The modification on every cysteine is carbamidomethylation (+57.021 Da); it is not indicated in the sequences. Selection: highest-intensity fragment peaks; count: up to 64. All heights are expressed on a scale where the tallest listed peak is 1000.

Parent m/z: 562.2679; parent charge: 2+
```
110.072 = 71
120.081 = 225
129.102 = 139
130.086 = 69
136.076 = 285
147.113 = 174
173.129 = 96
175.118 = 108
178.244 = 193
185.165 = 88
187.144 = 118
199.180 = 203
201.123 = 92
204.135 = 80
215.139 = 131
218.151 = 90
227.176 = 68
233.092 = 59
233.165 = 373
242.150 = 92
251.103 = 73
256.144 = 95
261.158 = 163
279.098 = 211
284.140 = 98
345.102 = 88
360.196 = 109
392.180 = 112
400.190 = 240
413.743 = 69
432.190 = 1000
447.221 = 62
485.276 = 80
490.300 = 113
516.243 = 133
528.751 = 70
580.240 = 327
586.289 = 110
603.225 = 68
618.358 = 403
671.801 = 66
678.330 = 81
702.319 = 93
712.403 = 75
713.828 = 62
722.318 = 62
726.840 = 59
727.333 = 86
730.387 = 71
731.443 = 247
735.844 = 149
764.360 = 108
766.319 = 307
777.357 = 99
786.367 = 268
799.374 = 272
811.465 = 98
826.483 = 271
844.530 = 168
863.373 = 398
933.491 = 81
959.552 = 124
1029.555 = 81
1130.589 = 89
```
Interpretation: FLPWGM(+15.99)DGGK
Estimated probability: 99%
Modified residues: oxidation on M6
Theoretical neutral mass: 1122.5168 Da
Bond coverage: 6 of 9
Neutral mass: 1122.521 Da
Peak labels:
y1	147.113
y2	204.135
y6	580.240
y7	766.319
y8 2+	432.190
b2	261.158
b7	863.373
y1-H2O	129.102
y1-NH3	130.086
y6-CH4SO	516.243
y7-CH4SO	702.319
y8-CH4SO	799.374
y8-CH4SO 2+	400.190
a2	233.165
internal-PWGM(+15.99)D	603.225
F immonium	120.081

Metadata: The biological material was derived from Moorella thermoacetica ATCC 39073. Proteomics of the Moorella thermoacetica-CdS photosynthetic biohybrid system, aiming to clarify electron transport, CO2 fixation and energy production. Sample conditions: strain: ATCC 39073. Enzymatic digestion was performed using trypsin. MS2 spectra: HCD, acquired on Orbitrap Fusion Lumos.